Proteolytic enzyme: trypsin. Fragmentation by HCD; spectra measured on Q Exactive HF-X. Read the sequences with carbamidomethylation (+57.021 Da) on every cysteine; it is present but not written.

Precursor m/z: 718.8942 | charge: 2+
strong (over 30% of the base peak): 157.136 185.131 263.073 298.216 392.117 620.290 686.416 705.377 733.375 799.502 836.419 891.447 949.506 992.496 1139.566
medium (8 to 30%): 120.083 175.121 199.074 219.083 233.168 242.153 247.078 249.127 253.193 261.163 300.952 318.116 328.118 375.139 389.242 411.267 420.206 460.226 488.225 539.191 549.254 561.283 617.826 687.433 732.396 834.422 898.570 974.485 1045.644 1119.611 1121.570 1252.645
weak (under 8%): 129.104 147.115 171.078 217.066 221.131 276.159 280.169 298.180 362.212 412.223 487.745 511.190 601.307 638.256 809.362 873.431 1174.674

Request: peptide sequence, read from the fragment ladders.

Precursor m/z = 718.8942, charge = 2+, neutral mass = 1435.774 Da.

y ladder as read from the C-terminus, with water plus a proton (19.018) as the base:
y1 175.121: +156.103 = R
y3 420.206: +245.085 = a gap consistent with M + N
y4 549.254: +129.048 = E
y5 620.290: +71.036 = A
y6 733.375: +113.085 = L/I
y7 834.422: +101.047 = T
y8 891.447: +57.025 = G
y9 992.496: +101.049 = T
y10 1139.566: +147.070 = F
y11 1252.645: +113.079 = L/I
From: last y ion; to: whole peptide (MH+); difference: 184.14 = a gap consistent with A + L/I

b-ion ladder, read starting at the N-terminus, from a single proton (1.007):
b2 185.131: +184.124 = a gap consistent with A + L/I
b3 298.216: +113.085 = L/I

What the steps support is <184.124>LFTGTLAE<245.085>R; they leave the rest open. Each L may be isoleucine.

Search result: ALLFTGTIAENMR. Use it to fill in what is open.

184.124 = AL (calculated 184.121)
245.085 = NM (calculated 245.083)
Total: 1435.749 Da calculated, 1435.774 Da from the precursor.

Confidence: very strong
Ion assignments:
120.083 imm F
157.136 a2
175.121 y1
185.131 b2
221.131 int(FT-28)
233.168 int(LF-28)
249.127 int(FT)
261.163 int(LF)
298.216 b3
362.212 int(LFT)
375.139 int(ENM)
420.206 y3
487.745 y9-18^2
549.254 y4
561.283 y10-18^2
617.826 y11-18^2
620.290 y5
733.375 y6
834.422 y7
873.431 y8-18
891.447 y8
974.485 y9-18
992.496 y9
1139.566 y10
1252.645 y11
Probably mixed in: M(ox)DEFVLPTVIEK/2 at m/z 718.88, with y1 147.115, b2 263.073, y2 276.159, y3 389.242, b3 392.117, b4 539.191, b5 638.256, y6 686.416, y7 799.502, y8 898.570, y9 1045.644